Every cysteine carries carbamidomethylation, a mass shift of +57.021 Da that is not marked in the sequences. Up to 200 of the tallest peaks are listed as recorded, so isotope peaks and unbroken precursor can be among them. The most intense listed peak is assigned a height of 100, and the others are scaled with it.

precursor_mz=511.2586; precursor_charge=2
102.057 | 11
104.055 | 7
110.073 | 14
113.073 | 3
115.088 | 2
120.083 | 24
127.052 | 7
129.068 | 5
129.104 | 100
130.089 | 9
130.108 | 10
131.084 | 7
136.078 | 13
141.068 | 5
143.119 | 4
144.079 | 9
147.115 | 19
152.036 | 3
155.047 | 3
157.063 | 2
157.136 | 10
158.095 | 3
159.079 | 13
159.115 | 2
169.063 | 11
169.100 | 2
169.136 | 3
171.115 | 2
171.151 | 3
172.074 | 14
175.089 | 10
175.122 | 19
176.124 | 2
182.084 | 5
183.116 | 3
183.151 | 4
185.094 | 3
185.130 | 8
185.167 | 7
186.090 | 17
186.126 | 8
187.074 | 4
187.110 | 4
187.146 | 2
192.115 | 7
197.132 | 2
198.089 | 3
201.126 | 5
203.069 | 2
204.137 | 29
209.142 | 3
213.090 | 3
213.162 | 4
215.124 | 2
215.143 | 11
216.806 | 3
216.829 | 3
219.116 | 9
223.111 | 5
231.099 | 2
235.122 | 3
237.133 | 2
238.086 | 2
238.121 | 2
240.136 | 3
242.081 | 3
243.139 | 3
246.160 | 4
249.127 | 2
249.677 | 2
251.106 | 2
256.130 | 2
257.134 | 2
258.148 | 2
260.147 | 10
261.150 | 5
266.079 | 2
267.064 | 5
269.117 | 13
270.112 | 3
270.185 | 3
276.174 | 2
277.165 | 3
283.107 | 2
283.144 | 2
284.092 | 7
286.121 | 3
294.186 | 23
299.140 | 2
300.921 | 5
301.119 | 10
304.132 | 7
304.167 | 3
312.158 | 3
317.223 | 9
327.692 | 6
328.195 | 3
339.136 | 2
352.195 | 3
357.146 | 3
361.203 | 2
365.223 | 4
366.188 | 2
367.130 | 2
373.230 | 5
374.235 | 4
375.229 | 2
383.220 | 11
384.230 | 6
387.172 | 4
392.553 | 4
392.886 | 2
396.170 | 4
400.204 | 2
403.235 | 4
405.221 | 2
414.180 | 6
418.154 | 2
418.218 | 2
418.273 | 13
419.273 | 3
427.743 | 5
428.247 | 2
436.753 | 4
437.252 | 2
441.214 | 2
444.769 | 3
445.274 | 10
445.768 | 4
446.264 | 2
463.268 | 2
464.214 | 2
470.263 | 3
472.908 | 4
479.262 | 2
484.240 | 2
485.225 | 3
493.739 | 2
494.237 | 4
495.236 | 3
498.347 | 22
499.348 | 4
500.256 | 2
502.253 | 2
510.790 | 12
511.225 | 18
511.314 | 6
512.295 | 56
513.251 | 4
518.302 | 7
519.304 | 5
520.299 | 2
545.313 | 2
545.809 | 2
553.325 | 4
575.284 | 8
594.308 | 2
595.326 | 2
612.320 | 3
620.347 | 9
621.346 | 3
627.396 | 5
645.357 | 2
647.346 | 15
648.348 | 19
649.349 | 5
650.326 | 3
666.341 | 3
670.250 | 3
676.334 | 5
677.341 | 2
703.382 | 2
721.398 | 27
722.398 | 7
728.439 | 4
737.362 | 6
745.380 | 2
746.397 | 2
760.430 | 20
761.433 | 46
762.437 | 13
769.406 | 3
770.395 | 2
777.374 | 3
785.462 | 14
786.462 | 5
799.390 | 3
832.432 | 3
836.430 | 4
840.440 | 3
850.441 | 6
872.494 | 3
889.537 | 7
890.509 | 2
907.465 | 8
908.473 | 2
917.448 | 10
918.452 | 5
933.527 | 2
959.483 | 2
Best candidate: NGETW(+15.99)TIGK 90%
Molecular formula: C44H68N12O16 | Error: +14.7 ppm | Explained intensity: 26% | Backbone bonds with an ion: 8 of 8 | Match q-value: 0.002 | From protein: YopX protein domain-containing protein (RAK27_17645, A0AAW9KEC1) | Observed mass: 1020.503 Da | Residues whose order the peaks leave open: none
Identified fragments: y1+ 147.12, y2+ 204.14, y3+ 317.22, y4+ 418.27, y5+ 620.35, y6+ 721.40, y6++ 361.20, y7+ 850.44, y8+ 907.47, b2+ 172.07, b3+ 301.12, y1-H2O+ 129.10, y1-NH3+ 130.09, y2-H2O+ 186.13, y2-NH3+ 187.11, y4-NH3++ 201.13, y6-H2O+ 703.38, y6-H2O++ 352.20, y7-H2O+ 832.43, b2-NH3+ 155.05, b3-H2O+ 283.11, b3-NH3+ 284.09, a2+ 144.08, p-H2O++ 502.25, immonium E 102.06, y1-H2O+ isotope 130.11, y4+ isotope 419.27, y5+ isotope 621.35, y6+ isotope 722.40, y8+ isotope 908.47

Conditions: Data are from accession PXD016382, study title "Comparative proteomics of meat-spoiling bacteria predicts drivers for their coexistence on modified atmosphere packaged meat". Sample conditions: material: bacterial cells; medium: meat simulation medium; time: exponential growth phase. The digesting enzyme was trypsin. Instrument: Q Exactive HF-X, HCD.